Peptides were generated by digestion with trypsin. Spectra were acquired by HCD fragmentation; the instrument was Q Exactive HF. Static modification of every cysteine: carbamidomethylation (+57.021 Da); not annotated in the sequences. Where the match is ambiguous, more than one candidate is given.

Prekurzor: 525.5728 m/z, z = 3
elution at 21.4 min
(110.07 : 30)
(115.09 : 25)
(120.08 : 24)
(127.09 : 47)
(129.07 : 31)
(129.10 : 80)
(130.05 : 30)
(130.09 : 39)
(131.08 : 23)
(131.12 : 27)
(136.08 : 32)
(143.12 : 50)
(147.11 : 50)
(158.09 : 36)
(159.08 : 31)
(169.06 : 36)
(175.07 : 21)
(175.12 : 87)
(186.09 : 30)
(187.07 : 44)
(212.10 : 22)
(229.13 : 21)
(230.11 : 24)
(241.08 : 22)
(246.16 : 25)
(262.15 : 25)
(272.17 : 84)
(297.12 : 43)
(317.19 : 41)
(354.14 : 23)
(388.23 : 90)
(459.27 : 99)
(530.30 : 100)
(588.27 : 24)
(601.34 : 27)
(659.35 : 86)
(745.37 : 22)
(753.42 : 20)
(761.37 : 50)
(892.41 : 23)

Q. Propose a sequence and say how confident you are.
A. EGQGEGETQEAAAAAR
Certainty: confident
Next best: none

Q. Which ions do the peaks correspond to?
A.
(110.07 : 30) unassigned
(115.09 : 25) unassigned
(120.08 : 24) unassigned
(127.09 : 47) unassigned
(129.07 : 31) unassigned
(129.10 : 80) unassigned
(130.05 : 30) unassigned
(130.09 : 39) unassigned
(131.08 : 23) unassigned
(131.12 : 27) unassigned
(136.08 : 32) unassigned
(143.12 : 50) unassigned
(147.11 : 50) unassigned
(158.09 : 36) y1-NH3
(159.08 : 31) a2
(169.06 : 36) b2-H2O
(175.07 : 21) unassigned
(175.12 : 87) y1
(186.09 : 30) internal GQ
(187.07 : 44) b2
(212.10 : 22) internal TQ-H2O
(229.13 : 21) y2-NH3
(230.11 : 24) internal TQ
(241.08 : 22) unassigned
(246.16 : 25) y2
(262.15 : 25) unassigned
(272.17 : 84) unassigned
(297.12 : 43) b3-H2O
(317.19 : 41) y3
(354.14 : 23) b4-H2O
(388.23 : 90) y4
(459.27 : 99) y5
(530.30 : 100) y6
(588.27 : 24) unassigned
(601.34 : 27) unassigned
(659.35 : 86) y7
(745.37 : 22) unassigned
(753.42 : 20) unassigned
(761.37 : 50) unassigned
(892.41 : 23) unassigned

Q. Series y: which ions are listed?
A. y1, y2, y3, y4, y5, y6 and y7.

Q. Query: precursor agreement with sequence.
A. Compared with the calculated m/z (525.5729), the error amounts to -0.2 ppm.

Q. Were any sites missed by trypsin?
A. No site was missed.

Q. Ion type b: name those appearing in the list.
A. b2.